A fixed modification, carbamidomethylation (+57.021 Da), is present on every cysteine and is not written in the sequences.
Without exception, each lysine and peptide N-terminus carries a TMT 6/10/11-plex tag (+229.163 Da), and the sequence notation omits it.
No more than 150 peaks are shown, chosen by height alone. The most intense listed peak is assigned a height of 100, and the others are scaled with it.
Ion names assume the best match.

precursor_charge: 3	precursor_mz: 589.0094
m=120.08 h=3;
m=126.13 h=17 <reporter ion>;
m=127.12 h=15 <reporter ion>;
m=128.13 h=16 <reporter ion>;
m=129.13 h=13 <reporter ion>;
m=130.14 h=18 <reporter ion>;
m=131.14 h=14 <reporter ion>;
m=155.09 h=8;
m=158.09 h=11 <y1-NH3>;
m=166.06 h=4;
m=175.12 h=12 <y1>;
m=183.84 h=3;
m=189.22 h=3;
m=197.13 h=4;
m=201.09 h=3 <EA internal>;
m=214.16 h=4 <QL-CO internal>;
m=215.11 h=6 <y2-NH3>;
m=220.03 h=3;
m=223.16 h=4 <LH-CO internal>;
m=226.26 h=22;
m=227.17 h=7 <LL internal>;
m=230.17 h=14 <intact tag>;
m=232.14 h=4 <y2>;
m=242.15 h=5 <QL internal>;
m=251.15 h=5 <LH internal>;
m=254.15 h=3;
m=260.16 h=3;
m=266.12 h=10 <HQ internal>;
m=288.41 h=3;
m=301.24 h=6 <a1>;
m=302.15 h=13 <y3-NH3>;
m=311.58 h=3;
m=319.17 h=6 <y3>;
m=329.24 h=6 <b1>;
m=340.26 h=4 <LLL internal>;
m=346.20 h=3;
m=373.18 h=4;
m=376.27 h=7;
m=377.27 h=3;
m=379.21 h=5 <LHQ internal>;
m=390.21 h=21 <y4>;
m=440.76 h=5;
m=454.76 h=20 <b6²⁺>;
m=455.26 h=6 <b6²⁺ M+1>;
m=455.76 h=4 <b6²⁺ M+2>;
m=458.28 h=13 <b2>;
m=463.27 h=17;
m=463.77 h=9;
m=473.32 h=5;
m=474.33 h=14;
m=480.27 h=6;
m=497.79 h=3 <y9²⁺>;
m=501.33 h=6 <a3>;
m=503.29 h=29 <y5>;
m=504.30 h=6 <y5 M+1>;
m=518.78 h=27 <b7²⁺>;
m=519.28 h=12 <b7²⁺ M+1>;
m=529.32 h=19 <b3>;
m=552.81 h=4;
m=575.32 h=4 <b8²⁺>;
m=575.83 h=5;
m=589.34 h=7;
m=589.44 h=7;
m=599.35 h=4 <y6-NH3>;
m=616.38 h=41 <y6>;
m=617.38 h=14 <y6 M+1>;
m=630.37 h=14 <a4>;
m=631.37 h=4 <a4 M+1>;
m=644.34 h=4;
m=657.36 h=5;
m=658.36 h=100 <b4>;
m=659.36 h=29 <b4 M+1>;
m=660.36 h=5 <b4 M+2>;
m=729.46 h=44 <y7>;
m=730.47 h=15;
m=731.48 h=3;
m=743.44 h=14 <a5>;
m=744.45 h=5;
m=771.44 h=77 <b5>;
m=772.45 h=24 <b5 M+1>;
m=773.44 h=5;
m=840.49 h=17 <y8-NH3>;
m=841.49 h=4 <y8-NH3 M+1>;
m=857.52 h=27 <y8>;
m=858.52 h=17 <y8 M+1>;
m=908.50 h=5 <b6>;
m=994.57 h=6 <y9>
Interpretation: VEAELHQLLLASGR (secure)
Modifications: only the fixed ones
Elemental formula: C75[13C]4H134N21[15N]O23
Mass error: -1.9 ppm
Matched intensity: 81%
Taxon: Homo sapiens
Measured neutral mass: 1764.006 Da

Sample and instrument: This one is from Homo sapiens. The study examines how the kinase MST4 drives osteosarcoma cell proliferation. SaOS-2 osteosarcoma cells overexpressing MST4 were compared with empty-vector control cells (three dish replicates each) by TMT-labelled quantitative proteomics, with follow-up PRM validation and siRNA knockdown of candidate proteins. The sample: strain: SaOS-2; material: osteosarcoma cells; tmt mix: MST4 overexpression and empty vector control, three replicates each. For digestion, trypsin was used. Fragment spectra were generated by HCD and measured on Orbitrap Fusion.